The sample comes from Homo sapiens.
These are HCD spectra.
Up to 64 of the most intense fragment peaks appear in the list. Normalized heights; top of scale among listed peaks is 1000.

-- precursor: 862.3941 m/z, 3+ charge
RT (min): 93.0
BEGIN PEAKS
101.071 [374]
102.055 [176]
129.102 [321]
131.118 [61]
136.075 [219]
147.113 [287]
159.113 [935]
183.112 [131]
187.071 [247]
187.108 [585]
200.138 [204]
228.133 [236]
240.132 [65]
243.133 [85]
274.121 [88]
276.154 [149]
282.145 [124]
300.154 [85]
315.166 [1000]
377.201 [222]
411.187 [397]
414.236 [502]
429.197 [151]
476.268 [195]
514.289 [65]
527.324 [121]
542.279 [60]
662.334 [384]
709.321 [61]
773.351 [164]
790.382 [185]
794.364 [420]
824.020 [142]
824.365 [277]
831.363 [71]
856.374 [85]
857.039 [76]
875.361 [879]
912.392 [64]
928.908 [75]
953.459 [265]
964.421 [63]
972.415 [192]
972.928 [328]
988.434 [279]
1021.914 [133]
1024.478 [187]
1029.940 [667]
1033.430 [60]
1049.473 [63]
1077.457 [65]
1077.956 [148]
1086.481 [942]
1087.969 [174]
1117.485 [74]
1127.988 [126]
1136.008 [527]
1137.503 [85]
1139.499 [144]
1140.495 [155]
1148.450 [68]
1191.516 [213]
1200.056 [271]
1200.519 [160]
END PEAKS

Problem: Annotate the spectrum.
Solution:
mz,ion
147.113,y1 +K
276.154,y2 +E
377.201,y3 +T
476.268,y4 +V
662.334,y6 +GE
790.382,y7 +Q
953.459,y8 +Y
1024.478,y9 +A
1139.499,y10 +D
928.908,y16^2
972.415,y17^2 +S
1029.940,y18^2 +D
1086.481,y19^2 +I
1136.008,y20^2 +V
1200.056,y21^2 +Q
187.108,b2 +SV
315.166,b3 +Q
414.236,b4 +V
527.324,b5 +I
129.102,y1-H2O
1077.457,y19-H2O^2
1077.956,y19-NH3^2
1191.516,y21-NH3^2
159.113,a2
187.071,internal AD
200.138,internal VQ-CO
228.133,internal VQ
101.071,Q immonium
102.055,E immonium
136.075,Y immonium
1140.495,y10 13C

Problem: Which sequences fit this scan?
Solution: SVQVIDSTRC[Carbamidomethyl]NADDAYQGEVTEK [90%]

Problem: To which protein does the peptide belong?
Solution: Transmembrane protease serine 4 (TMPRSS4, Q9NRS4), residues 347 to 369.